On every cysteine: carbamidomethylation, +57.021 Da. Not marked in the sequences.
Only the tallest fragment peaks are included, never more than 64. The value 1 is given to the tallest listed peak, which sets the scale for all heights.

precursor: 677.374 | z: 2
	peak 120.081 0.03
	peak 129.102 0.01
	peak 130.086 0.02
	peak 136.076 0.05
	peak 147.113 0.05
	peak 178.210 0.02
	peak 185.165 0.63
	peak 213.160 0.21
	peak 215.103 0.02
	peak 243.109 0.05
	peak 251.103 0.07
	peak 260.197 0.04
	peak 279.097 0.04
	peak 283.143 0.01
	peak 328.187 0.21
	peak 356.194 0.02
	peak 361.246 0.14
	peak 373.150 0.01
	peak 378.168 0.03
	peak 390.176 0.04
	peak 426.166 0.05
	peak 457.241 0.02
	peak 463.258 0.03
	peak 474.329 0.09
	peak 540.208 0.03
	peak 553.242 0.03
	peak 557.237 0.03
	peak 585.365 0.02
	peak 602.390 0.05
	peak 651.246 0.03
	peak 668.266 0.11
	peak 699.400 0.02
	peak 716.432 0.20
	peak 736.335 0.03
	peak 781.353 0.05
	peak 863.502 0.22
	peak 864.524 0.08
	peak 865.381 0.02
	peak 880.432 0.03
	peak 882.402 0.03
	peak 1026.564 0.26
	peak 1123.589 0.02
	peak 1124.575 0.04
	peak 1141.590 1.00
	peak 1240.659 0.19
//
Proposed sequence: IVDYFNQITLK
Posterior probability: 0.99
Formula: C64H100N14O18
Bond coverage: 10 of 10
Organism: Trichoplusia ni
Measured neutral mass: 1352.733 Da
Peak assignments:
y1	147.11
y2	260.20
y3	361.25
y4	474.33
y5	602.39
y6	716.43
y7	863.50
y8	1026.56
y9	1141.59
y10	1240.66
b2	213.16
b3	328.19
y1-18	129.10
y1-17	130.09
y5-17	585.37
y6-17	699.40
y9-18	1123.59
a2	185.17
internal VD	215.10
internal NQ	243.11
internal DY-28	251.10
internal DY	279.10
internal NQI	356.19
internal VDY	378.17
internal FNQ	390.18
internal DYF	426.17
internal NQIT	457.24
internal DYFN	540.21
internal YFNQ	553.24
imm F	120.08
imm Y	136.08

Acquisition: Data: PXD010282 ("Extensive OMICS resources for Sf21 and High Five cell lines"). Species listed for the study: Spodoptera frugiperda and Trichoplusia ni. Proteins were proteolysed with trypsin. Multiply charged fragments may be listed at their singly charged m/z, since the data were charge-deconvoluted.